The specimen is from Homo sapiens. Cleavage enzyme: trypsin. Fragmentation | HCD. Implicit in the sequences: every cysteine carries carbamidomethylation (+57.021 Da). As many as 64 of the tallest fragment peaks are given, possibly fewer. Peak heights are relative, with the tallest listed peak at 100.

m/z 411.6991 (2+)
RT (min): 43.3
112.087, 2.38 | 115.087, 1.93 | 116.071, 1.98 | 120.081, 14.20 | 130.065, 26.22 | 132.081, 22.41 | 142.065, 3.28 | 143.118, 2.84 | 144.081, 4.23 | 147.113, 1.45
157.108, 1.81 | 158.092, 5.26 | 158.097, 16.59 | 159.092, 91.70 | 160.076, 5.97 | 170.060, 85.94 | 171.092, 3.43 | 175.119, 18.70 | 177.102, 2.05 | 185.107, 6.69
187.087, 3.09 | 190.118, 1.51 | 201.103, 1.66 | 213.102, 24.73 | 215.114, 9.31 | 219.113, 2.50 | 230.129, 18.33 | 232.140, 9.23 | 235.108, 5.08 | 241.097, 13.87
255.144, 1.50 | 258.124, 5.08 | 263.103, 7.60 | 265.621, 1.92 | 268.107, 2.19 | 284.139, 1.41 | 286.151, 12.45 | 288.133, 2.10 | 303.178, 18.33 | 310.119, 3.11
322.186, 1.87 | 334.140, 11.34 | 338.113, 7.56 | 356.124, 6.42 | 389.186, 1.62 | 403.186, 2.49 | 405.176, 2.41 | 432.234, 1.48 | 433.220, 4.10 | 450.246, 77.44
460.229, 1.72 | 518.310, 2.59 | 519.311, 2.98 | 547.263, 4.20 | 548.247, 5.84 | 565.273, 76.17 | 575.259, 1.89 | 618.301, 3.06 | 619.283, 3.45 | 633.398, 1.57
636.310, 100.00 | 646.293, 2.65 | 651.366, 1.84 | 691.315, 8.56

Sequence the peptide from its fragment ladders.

Neutral precursor mass: 821.384 Da, from m/z 411.6991 at charge 2+.

y series read C-terminus first; origin at water plus a proton (19.018):
y1 175.119: +156.101 = R
y2 232.140: +57.021 = G
y3 303.178: +71.038 = A
y4 450.246: +147.068 = F
y5 565.273: +115.027 = D
y6 636.310: +71.037 = A
Subtract the last y ion from the whole peptide (MH+): 186.08 = W

Peptide matched to the spectrum: WADFAGR, computed mass 821.382 Da.

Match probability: 99%
Interpreted peaks: y6 636.310, Imm-W 159.092, y4 450.246, y5 565.273, y1 175.119, a2 230.129, y3 303.178, Imm-F 120.081, y3-NH3 286.151, int(ADF) 334.140, y2-NH3 215.114, y2 232.140, int(DF) 263.103, y5-NH3 548.247, y1-NH3 158.092, b2 258.124, int(DF-CO) 235.108, y5-H2O 547.263, y4-NH3 433.220, y6-NH3 619.283, y6-H2O 618.301, int(FA) 219.113, parent-NH3++ 403.186, int(ADFA) 405.176, Imm-R-NH3 112.087, y1-H2O 157.108, y4-H2O 432.234